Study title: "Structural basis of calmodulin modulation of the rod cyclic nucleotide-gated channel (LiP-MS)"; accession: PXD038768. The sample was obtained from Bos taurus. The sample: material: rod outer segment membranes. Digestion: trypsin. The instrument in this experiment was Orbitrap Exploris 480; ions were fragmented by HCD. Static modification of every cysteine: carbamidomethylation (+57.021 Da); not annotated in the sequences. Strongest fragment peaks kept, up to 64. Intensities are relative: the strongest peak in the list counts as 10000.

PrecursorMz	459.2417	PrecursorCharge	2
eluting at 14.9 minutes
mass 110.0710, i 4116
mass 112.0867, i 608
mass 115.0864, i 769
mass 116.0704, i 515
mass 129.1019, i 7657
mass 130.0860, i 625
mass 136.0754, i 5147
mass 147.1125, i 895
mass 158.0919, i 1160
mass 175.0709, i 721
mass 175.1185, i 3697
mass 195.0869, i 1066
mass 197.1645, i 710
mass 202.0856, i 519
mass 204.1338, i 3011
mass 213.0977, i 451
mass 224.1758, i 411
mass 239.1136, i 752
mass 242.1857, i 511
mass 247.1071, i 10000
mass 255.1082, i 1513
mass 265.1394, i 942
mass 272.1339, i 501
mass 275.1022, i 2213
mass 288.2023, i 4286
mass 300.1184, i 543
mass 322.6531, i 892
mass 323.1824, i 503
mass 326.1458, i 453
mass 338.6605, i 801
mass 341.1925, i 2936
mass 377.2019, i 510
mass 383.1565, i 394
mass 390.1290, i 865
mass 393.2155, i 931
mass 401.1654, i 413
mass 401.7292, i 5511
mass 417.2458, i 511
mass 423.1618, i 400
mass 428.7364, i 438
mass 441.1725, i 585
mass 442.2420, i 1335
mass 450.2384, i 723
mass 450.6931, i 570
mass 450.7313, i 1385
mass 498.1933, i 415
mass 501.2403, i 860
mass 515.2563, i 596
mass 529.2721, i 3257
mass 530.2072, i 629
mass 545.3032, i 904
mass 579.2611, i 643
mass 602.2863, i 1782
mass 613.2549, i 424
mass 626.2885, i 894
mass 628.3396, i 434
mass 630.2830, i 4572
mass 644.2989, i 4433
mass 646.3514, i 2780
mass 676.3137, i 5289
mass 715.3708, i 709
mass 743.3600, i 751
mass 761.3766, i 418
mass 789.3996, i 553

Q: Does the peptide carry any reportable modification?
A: No, there is none to report.

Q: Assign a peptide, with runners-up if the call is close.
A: DRTQELR
Assignment confidence: very strong, 99%

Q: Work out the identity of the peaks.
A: 112.09 = Imm-R-NH3; 158.09 = y1-NH3; 175.12 = y1; 255.11 = b2-NH3; 272.13 = b2; 288.20 = y2; 393.22 = y6-NH3^2; 401.73 = y6^2; 417.25 = y3; 450.24 = precursor-H2O^2; 450.73 = precursor-NH3^2; 501.24 = b4; 515.26 = int(RTQE); 545.30 = y4; 602.29 = a5; 613.25 = b5-NH3; 628.34 = y5-H2O; 630.28 = b5; 646.35 = y5; 715.37 = a6; 743.36 = b6